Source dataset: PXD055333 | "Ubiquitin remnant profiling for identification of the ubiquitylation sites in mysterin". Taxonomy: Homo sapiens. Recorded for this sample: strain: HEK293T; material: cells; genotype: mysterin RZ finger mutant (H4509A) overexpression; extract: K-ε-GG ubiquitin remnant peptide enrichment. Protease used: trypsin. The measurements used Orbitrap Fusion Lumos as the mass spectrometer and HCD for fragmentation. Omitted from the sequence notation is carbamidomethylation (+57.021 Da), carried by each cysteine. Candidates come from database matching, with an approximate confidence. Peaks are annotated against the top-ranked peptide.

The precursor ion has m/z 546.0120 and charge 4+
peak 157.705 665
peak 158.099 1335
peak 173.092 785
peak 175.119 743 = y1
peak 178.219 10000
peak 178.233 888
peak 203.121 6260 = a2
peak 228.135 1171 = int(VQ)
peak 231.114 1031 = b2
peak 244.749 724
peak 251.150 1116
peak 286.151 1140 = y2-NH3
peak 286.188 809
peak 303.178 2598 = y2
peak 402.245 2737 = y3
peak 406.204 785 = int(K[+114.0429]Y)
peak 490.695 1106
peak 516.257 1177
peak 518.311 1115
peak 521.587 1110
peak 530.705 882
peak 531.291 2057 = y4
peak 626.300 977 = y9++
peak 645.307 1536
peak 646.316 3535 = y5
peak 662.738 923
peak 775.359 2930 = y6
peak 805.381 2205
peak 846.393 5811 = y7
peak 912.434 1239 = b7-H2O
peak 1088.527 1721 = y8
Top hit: MVQEAEK[+114.0429]YK[+114.0429]AEDEVQR [fairly high, 85%]
Mods: a diglycine remnant of ubiquitin on K7 and a diglycine remnant of ubiquitin on K9 | Formula: C90H145N27O34S | Theoretical neutral mass: 2180.0168 Da | Mass error: +1.0 ppm | Protein match: Heat shock 70 kDa protein 1A (HSPA1A, P0DMV8) | Location: 518-533 | Protein's organism: Homo sapiens